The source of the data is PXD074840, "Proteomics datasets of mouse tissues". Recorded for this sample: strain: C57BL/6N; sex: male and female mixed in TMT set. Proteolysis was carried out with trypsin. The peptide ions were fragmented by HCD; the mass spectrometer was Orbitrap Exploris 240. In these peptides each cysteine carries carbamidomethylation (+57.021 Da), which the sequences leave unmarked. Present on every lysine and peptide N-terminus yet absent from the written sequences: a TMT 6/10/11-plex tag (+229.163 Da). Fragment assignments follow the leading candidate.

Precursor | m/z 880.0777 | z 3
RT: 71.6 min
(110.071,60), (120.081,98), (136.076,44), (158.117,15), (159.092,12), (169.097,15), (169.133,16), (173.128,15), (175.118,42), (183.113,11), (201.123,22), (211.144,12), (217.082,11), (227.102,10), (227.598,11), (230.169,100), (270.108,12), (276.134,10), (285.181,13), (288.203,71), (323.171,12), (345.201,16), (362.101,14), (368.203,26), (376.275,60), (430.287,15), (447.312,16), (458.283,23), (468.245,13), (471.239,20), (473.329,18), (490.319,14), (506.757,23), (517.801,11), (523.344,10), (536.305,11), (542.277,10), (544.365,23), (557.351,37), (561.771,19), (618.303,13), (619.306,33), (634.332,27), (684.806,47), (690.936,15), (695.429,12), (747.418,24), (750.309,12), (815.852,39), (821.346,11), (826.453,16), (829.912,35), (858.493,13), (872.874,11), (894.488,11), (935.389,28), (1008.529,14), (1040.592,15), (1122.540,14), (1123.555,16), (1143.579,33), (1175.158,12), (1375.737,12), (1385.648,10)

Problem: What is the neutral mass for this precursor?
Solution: 2637.211 Da, i.e. (m/z − 1.00728) × 3.

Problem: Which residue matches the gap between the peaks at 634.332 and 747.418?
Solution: The gap amounts to 113.086; the matching residue is leucine or isoleucine (L/I) at residue mass 113.084.

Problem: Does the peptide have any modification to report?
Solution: The answer is no.

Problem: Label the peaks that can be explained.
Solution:
120.081 immonium F
136.076 immonium Y
175.118 y1+
230.169 tag ion
368.203 b4++
561.771 b8++
634.332 y5+
684.806 b10++
747.418 y6+
815.852 b12++
872.874 b13++
894.488 y7+
1008.529 y8+
1122.540 b8+
1123.555 y9+
1385.648 y11+

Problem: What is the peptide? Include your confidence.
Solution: RYADESGNMDFDNFISCLVR (prob. 99%)